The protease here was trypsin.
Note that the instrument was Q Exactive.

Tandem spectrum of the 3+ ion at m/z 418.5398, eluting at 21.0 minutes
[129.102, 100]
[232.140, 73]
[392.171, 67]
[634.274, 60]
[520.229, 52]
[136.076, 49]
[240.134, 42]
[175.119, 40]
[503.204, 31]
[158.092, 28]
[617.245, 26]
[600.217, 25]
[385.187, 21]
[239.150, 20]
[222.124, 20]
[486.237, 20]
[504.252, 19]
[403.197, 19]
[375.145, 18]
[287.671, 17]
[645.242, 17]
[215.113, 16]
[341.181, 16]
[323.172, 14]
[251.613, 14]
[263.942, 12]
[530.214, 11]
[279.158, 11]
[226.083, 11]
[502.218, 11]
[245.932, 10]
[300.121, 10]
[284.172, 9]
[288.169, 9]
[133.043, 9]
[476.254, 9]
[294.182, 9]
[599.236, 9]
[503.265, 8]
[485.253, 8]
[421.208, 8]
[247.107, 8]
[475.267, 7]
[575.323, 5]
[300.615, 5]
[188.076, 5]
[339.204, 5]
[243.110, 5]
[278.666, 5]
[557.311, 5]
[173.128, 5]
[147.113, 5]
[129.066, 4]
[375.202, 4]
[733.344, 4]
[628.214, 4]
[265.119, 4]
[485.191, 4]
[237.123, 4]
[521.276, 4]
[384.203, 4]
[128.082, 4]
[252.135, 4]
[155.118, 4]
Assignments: 175.12 = y1 +R, 232.14 = y2 +G, 392.17 = y3 +C(cam), 520.23 = y4 +Q, 634.27 = y5 +N, 733.34 = y6 +V, 521.28 = b4, 158.09 = y1-NH3, 215.11 = y2-NH3, 375.15 = y3-NH3, 188.08 = y3-NH3++, 502.22 = y4-H2O, 503.20 = y4-NH3, 617.25 = y5-NH3, 239.15 = b2-H2O, 240.13 = b2-NH3, 403.20 = b3-NH3, 503.27 = b4-H2O, 252.14 = b4-H2O++, 237.12 = internal-YT-CO, 243.11 = internal-NQ, 247.11 = internal-YT-H2O, 265.12 = internal-YT, 133.04 = imm C(cam), 136.08 = imm Y
Peptide call: QKYTVNQC(cam)GR
Confidence in the match: 99%
Calculated mass: 1252.5983 Da
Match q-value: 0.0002
Precursor neutral mass: 1252.598 Da